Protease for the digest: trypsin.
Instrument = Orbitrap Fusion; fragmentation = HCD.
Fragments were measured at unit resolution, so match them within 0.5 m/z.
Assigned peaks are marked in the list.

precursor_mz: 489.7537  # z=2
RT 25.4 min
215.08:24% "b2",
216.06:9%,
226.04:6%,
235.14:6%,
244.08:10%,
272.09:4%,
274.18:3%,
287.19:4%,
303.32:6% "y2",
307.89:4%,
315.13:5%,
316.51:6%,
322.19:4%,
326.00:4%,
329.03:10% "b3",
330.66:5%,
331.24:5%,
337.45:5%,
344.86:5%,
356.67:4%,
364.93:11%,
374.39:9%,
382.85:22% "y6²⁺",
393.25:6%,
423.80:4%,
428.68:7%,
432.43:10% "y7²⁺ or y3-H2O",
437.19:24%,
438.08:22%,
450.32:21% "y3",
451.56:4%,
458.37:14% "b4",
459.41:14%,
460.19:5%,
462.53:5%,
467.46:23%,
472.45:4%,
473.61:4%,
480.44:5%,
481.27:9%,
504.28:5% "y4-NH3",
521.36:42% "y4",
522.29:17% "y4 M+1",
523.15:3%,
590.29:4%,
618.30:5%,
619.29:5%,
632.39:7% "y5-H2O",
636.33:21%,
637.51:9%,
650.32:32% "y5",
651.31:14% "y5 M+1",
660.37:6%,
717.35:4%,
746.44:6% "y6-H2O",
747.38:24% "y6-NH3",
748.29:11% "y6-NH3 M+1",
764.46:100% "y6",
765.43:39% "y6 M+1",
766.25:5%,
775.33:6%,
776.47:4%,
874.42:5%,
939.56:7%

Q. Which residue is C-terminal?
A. K = lysine.

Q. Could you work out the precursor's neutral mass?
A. 977.493 Da, where the mass equals 2 times (m/z − 1.00728).

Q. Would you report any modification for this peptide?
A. No, there is none to report.

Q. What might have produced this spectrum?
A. DVNEAFRK
Probability correct: 0.99